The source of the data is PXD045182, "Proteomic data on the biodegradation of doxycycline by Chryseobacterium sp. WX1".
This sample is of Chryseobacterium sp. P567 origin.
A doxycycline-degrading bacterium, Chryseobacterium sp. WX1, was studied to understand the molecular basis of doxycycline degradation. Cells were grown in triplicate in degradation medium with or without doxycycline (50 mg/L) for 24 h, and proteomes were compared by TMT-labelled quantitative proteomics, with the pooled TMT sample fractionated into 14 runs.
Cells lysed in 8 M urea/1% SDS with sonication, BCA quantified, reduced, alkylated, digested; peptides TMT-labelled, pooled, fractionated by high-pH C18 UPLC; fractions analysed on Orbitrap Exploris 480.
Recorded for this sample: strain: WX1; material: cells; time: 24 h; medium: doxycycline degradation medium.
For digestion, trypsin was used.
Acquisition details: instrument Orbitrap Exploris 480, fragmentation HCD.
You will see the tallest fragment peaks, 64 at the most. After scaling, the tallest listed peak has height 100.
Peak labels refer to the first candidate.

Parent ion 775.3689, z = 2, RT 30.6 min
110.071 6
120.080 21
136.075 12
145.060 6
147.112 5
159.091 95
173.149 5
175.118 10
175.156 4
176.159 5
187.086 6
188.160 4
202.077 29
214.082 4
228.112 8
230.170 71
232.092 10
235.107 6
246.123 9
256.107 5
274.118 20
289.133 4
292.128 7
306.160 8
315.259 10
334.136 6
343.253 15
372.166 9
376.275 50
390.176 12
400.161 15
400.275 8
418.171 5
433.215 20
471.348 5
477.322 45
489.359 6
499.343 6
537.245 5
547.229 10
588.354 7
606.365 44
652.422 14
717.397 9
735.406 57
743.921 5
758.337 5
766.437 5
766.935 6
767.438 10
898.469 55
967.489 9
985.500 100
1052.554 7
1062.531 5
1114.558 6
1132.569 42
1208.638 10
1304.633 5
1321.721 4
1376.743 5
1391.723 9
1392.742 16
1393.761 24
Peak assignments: {"120.080": "F immonium", "136.075": "Y immonium", "145.060": "b2", "159.091": "W immonium", "214.082": "b3-H2O", "230.170": "whole tag", "232.092": "b3", "235.107": "int FS", "246.123": "int SW-CO", "256.107": "int SW-H2O", "274.118": "int SW", "376.275": "y1", "390.176": "a4", "400.161": "b4-H2O", "418.171": "b4", "477.322": "y2", "547.229": "b5-H2O", "588.354": "y3-H2O", "606.365": "y3", "717.397": "y4-H2O", "735.406": "y4", "898.469": "y5", "967.489": "y6-H2O", "985.500": "y6", "1114.558": "y7-H2O", "1132.569": "y7"}
What it could be: {"SGSWFSYEETK[TMT6plex]": "very high"}
Mods: a TMT 6/10/11-plex tag on K11
Elemental formula: C68[13C]4H101N14[15N]O23
Theoretical neutral mass: 1548.7299 Da
Precursor error: -4.3 ppm
Share of listed intensity explained: 69%
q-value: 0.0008
Neutral mass: 1548.723 Da